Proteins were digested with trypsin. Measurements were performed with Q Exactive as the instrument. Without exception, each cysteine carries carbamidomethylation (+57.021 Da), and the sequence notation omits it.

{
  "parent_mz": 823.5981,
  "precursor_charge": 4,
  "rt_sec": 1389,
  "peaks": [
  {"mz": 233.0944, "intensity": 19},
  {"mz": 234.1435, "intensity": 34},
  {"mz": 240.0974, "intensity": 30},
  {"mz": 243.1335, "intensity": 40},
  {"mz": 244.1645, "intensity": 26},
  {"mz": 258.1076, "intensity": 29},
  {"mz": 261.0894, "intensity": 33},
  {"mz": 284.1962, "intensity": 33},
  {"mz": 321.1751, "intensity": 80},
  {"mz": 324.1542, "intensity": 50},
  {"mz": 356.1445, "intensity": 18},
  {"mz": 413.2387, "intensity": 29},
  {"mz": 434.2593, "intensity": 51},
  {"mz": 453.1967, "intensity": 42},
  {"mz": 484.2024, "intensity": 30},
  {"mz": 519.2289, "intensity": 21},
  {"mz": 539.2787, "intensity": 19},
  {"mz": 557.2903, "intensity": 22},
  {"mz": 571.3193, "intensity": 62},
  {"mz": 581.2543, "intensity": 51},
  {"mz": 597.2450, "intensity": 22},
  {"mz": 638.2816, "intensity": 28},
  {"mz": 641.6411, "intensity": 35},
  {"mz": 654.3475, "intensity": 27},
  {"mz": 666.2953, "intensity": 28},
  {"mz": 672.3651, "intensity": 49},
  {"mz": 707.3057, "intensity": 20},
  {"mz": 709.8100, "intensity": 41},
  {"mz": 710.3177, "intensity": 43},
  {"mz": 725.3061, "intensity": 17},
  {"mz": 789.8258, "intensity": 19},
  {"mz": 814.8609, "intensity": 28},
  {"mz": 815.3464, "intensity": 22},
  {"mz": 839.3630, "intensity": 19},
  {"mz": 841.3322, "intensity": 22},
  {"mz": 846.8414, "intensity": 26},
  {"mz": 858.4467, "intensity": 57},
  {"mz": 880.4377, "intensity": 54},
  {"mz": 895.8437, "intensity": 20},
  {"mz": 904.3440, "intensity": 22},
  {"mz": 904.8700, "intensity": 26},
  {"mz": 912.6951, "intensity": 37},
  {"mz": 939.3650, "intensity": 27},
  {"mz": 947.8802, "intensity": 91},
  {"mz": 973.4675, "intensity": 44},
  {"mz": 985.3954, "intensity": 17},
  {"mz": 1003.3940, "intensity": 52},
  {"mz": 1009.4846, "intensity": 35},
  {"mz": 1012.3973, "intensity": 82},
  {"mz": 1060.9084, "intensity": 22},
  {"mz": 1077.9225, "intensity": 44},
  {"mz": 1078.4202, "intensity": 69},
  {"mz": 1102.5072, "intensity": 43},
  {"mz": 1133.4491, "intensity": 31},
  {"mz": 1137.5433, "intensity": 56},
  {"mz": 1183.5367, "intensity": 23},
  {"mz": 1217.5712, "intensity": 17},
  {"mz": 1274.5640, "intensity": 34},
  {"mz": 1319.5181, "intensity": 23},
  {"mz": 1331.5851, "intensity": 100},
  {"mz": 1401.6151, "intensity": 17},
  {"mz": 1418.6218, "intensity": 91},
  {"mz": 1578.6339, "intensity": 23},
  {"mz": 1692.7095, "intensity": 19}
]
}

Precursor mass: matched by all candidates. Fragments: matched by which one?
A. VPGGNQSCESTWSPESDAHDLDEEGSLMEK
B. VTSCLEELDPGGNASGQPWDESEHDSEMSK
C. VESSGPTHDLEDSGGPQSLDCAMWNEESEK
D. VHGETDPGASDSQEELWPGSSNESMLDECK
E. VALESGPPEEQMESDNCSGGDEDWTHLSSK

The answer is E, VALESGPPEEQMESDNCSGGDEDWTHLSSK. Matching b and y ions: 1 for A, 2 for B, 0 for C, 0 for D and 29 for E.

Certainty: 99%
Peaks accounted for: 1331.5851 [y(12)]; 1418.6218 [y(13)]; 947.8802 [y(17)^2]; 1012.3973 [y(18)^2]; 321.1751 [y(3)]; 1078.4202 [y(19)^2 isotope]; 571.3193 [y(5)]; 858.4467 [y(7)]; 1137.5433 [b(11)]; 880.4377 [b(9)]; 1003.3940 [y(27)^3]; 581.2543 [int PPEEQ]; 434.2593 [y(4)]; 324.1542 [int PPE]; 672.3651 [y(6)]; 973.4675 [y(8)]; 1077.9225 [y(19)^2]; 710.3177 [y(13)^2 isotope]; 1102.5072 [y(9)]; 453.1967 [int PPEE]; 709.8100 [y(13)^2]; 243.1335 [int LE]; 1009.4846 [b(10)]; 1274.5640 [y(11)]; 234.1435 [y(2)]; 284.1962 [b(3)]; 261.0894 [int ME]; 1133.4491 [y(20)-17^2]; 484.2024 [int PEEQ]; 240.0974 [int EQ-18]; 413.2387 [b(4)]; 258.1076 [int EQ]; 666.2953 [y(12)^2]; 939.3650 [y(17)-17^2]; 654.3475 [b(7)]; 846.8414 [y(15)^2]; 1319.5181 [y(23)^2]; 1578.6339 [y(14)]; 557.2903 [b(6)]; 895.8437 [y(16)-17^2]; 789.8258 [y(14)^2]; 1692.7095 [y(15)]; 539.2787 [b(6)-18]; 233.0944 [int ME-28]; 356.1445 [int PEE]